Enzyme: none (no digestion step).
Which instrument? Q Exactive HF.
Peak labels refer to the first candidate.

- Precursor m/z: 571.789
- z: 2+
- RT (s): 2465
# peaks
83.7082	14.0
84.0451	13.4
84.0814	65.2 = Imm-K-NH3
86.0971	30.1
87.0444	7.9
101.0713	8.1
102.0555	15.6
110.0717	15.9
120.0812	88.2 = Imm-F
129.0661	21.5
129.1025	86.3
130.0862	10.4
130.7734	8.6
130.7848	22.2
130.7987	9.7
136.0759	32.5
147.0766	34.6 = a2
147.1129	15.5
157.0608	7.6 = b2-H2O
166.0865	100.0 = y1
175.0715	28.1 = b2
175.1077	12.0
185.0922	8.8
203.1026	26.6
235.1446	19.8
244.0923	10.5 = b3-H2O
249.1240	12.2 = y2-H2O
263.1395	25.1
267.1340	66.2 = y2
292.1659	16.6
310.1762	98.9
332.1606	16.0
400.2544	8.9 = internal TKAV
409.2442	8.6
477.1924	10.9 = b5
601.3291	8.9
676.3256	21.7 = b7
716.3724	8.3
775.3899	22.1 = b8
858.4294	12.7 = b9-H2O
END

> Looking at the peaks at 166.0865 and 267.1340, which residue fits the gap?
Gap 101.0475: threonine (T), residue mass 101.0477.

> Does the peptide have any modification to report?
Modifications to report: none.

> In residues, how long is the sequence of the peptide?
11 residues in total.

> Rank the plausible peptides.
SSSNTKAVTTF (confidence 0.99)

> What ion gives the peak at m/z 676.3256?
It is b7 at m/z 676.3256: the first 7 residues (SSSNTKA), charge 1+.

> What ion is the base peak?
You are looking at y1 at m/z 166.0865, which corresponds to the last residue (F), charge 1+.

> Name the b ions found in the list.
b2, b5, b7 and b8.